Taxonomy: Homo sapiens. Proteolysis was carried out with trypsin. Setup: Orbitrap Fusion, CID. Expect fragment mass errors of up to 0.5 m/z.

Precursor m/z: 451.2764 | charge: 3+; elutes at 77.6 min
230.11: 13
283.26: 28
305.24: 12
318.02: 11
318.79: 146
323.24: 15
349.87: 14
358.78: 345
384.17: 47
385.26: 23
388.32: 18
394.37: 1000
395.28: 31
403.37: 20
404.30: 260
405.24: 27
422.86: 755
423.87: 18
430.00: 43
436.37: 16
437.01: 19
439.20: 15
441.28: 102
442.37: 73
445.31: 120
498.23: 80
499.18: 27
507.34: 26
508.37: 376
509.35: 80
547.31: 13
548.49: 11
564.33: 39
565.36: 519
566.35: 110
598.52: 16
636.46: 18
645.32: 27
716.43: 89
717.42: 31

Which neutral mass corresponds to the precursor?
Neutral mass = 3 × (m/z − 1.00728) = 1350.807 Da.

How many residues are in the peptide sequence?
A total of 9 residues.

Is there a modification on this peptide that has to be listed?
Yes, modified as follows: a TMTpro tag on the N-terminus and a TMTpro tag on K9.

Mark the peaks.
508.37 [y2], 565.36 [y3], 283.26 [y3^2+], 318.79 [y4^2+], 404.30 [b1], 645.32 [b4], 716.43 [b5], 358.78 [b5^2+], 394.37 [b6^2+], 422.86 [b7^2+], 445.31 [p-18^3+], 405.24 [b1 iso1], 509.35 [y2 iso1], 566.35 [y3 iso1], 717.42 [b5 iso1]

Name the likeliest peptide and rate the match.
1. [TMTpro]-VPSGAAGGK[TMTpro] - 0.99

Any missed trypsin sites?
No missed sites.

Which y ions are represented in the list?
y2, y3 and y4.

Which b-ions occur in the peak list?
b1, b4, b5, b6 and b7.